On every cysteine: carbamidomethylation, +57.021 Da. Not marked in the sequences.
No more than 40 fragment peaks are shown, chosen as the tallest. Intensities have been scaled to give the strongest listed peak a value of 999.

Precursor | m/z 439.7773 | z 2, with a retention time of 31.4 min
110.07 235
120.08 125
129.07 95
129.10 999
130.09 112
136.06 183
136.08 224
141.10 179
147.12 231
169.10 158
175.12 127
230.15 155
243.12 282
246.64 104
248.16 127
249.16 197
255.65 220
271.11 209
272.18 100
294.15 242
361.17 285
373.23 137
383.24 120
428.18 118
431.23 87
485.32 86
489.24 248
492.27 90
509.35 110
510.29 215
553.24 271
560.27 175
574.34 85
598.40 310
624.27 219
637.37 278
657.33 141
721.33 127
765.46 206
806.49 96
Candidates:
1. IKEFITK - 0.95
PTMs: none
Cleavages seen: 4 of 6
Peaks accounted for: 120.08 -> imm F; 129.10 -> y1-H2O; 130.09 -> y1-NH3; 147.12 -> y1; 230.15 -> y2-H2O; 248.16 -> y2; 383.24 -> y6 2+; 637.37 -> y5; 765.46 -> y6
Likely co-fragmented peptide: KVVISAPASGDM[Oxidation]K, charge 3, m/z 440.25; its peaks: 294.15 -> y2; 553.24 -> y5; 598.40 -> b6; 624.27 -> y6; 721.33 -> y7

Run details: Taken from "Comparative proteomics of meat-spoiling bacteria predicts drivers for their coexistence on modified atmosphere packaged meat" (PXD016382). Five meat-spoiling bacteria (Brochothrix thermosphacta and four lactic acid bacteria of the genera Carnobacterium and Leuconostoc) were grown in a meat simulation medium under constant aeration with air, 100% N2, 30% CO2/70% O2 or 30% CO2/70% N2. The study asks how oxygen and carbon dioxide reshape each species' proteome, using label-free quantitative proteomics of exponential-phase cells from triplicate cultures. Sample details: material: bacterial cells; medium: meat simulation medium; time: exponential growth phase. Protease used: trypsin. Data were collected with HCD fragmentation on Q Exactive HF-X.